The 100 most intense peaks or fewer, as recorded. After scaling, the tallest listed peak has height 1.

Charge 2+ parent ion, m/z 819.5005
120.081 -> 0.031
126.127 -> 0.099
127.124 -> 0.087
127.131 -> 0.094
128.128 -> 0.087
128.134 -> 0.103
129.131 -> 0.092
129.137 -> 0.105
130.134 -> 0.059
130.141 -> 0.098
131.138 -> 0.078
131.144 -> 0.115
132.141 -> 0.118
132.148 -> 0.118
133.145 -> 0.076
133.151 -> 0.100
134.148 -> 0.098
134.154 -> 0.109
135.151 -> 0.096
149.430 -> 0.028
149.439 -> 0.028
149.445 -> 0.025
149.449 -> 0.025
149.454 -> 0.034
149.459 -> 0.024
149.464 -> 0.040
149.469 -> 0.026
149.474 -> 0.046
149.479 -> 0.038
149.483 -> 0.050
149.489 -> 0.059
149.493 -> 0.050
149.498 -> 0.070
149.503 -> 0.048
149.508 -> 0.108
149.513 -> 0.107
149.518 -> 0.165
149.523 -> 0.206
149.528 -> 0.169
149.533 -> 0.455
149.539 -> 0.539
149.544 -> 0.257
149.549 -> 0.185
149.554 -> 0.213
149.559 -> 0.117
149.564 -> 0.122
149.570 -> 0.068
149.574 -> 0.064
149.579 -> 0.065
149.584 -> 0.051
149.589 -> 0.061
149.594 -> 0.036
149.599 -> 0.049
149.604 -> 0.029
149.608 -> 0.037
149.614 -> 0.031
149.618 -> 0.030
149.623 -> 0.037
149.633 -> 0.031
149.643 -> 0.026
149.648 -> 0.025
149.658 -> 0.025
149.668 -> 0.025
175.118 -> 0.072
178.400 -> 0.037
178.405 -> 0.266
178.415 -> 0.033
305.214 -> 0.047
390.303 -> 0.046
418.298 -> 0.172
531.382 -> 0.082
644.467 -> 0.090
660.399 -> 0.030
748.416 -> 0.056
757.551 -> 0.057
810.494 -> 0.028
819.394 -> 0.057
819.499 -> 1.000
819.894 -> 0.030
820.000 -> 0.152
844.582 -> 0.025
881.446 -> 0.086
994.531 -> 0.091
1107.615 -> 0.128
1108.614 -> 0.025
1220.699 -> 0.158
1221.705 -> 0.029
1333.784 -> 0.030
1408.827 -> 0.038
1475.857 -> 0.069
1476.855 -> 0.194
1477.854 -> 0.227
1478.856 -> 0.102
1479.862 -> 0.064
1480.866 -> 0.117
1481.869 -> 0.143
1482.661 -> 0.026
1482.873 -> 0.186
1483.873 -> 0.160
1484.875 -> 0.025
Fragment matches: 120.08 [imm. F], 126.13 [reporter ion], 127.12 [reporter ion], 127.13 [reporter ion], 128.13 [reporter ion], 128.13 [reporter ion], 129.13 [reporter ion], 129.14 [reporter ion], 130.13 [reporter ion], 130.14 [reporter ion], 131.14 [reporter ion], 131.14 [reporter ion], 132.14 [reporter ion], 132.15 [reporter ion], 133.15 [reporter ion], 133.15 [reporter ion], 134.15 [reporter ion], 134.15 [reporter ion], 135.15 [reporter ion], 175.12 [y(1)], 305.21 [cleaved tag], 390.30 [a(1)], 418.30 [b(1)], 531.38 [b(2)], 644.47 [b(3)], 757.55 [b(4)], 810.49 [p-18(2+)], 819.50 [p(2+)], 820.00 [p(2+)+i], 844.58 [b(5)], 881.45 [y(8)], 994.53 [y(9)], 1107.62 [y(10)], 1108.61 [y(10)+i], 1220.70 [y(11)], 1221.71 [y(11)+i]
First choice: [+304.2071]-LILISTNGSFIR, probability 0.99
Mods: a TMTpro tag on the N-terminus; Chemical formula: C69[13C]7H129N17[15N]2O20; Monoisotopic mass: 1636.9837 Da; Mass error: +1.7 ppm; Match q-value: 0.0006; From protein: WD repeat-containing protein 82 (WDR82, Q6UXN9); Taxon: Homo sapiens; Precursor neutral mass: 1636.986 Da; Stretches of unproven order: T6-I11

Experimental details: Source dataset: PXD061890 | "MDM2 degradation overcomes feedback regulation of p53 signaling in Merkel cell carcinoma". Sample source (organism): Homo sapiens. The study tests whether degrading MDM2 (KTX-049, KT-253) activates p53 more potently than inhibiting it (DS-3032) in Merkel cell carcinoma. In this dataset, virus-positive MCC cell lines MKL-1 and WaGa were treated in triplicate with DMSO, KTX-049 or DS-3032 for 1 or 24 h. Their proteomes were profiled by TMT multiplexing, with each run being one fraction of a cell-line plex. Proteolysis was carried out with trypsin. Instrument and fragmentation method: Orbitrap Fusion Lumos, HCD.